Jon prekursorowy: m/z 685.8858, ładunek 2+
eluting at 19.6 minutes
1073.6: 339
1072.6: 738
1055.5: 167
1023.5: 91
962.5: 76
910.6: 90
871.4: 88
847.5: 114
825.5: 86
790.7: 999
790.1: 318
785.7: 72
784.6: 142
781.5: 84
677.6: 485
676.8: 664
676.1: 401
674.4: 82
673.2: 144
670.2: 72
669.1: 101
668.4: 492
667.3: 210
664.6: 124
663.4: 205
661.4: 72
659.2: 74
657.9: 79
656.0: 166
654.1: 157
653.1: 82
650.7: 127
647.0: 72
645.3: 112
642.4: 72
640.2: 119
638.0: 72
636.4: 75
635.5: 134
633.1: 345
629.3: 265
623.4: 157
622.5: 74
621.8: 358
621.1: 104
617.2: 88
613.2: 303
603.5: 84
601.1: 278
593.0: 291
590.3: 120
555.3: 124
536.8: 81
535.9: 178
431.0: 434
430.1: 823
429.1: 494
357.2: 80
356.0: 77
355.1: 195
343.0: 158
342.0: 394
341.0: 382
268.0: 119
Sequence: LGKPKQEELNSK (very strong, 99%)
Theoretical neutral mass: 1369.7565 Da
Explained intensity: 22%
Bonds covered: 7 of 11
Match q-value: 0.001
From protein: Myosin light chain 3 (Myl3, P09542)
Position in protein: 105-116
Specificity: one end was not made by the enzyme
Identified fragments:
1073.6: 339 [y9 M+1]
1072.6: 738 [y9]
1055.5: 167 [y9-NH3]
1023.5: 91 [b9]
962.5: 76 [none]
910.6: 90 [b8]
871.4: 88 [none]
847.5: 114 [y7]
825.5: 86 [none]
790.7: 999 [none]
790.1: 318 [none]
785.7: 72 [none]
784.6: 142 [none]
781.5: 84 [b7]
677.6: 485 [none]
676.8: 664 [p-H2O 2+]
676.1: 401 [none]
674.4: 82 [none]
673.2: 144 [none]
670.2: 72 [none]
669.1: 101 [none]
668.4: 492 [none]
667.3: 210 [none]
664.6: 124 [none]
663.4: 205 [none]
661.4: 72 [none]
659.2: 74 [none]
657.9: 79 [none]
656.0: 166 [none]
654.1: 157 [none]
653.1: 82 [none]
650.7: 127 [none]
647.0: 72 [none]
645.3: 112 [none]
642.4: 72 [none]
640.2: 119 [none]
638.0: 72 [none]
636.4: 75 [none]
635.5: 134 [b6-NH3]
633.1: 345 [none]
629.3: 265 [y11 2+]
623.4: 157 [none]
622.5: 74 [none]
621.8: 358 [none]
621.1: 104 [none]
617.2: 88 [none]
613.2: 303 [none]
603.5: 84 [none]
601.1: 278 [y10 2+]
593.0: 291 [none]
590.3: 120 [y5]
555.3: 124 [none]
536.8: 81 [none]
535.9: 178 [none]
431.0: 434 [none]
430.1: 823 [none]
429.1: 494 [none]
357.2: 80 [none]
356.0: 77 [none]
355.1: 195 [none]
343.0: 158 [none]
342.0: 394 [none]
341.0: 382 [none]
268.0: 119 [none]

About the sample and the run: The sample was sourced from Mus musculus. Digest: trypsin. What were the spectra measured on? LTQ Orbitrap Elite. Fragment masses are of low resolution, good to about 0.5 m/z.